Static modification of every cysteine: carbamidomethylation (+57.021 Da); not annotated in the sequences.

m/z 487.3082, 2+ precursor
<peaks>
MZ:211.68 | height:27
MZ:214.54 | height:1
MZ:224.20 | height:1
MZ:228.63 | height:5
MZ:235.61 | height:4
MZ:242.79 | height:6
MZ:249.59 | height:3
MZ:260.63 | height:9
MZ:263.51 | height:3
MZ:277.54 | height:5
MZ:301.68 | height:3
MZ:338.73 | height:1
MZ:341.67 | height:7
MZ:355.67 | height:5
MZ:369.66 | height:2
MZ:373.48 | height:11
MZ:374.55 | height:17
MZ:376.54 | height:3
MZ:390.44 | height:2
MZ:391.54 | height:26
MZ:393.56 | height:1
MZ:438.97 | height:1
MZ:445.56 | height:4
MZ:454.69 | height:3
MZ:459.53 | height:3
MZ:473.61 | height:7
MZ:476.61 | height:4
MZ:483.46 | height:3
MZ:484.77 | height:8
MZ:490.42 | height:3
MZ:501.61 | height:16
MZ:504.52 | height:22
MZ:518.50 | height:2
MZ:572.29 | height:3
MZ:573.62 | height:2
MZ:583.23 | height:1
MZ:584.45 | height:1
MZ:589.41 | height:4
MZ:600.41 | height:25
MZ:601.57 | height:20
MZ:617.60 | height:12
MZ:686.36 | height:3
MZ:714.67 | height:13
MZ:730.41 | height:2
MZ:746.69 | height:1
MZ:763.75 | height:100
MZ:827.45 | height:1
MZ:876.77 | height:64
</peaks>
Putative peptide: PLYVQLLK
Confidence: 99%
Not ruled out: nothing close
Elemental formula: C48H80N10O11 | Calculated monoisotopic mass: 972.6008 Da | Cleavages seen: 6 of 7 | Neutral mass: 972.602 Da | Termini: one end was not made by the enzyme | Stretches of unproven order: L7-K8
Explained peaks: y6 at 763.75, y7 at 876.77, b5 at 601.57, b3 at 374.55, y4 at 501.61, b6 at 714.67, y3 at 373.48, y2 at 260.63, b4 at 473.61, a4 at 445.56

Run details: The analysed material came from Bacillus subtilis subsp. subtilis NCIB 3610 = ATCC 6051 = DSM 10. Proteolysis: trypsin. The spectra were recorded with HCD fragmentation. Fragment masses are of low resolution, good to about 0.5 m/z.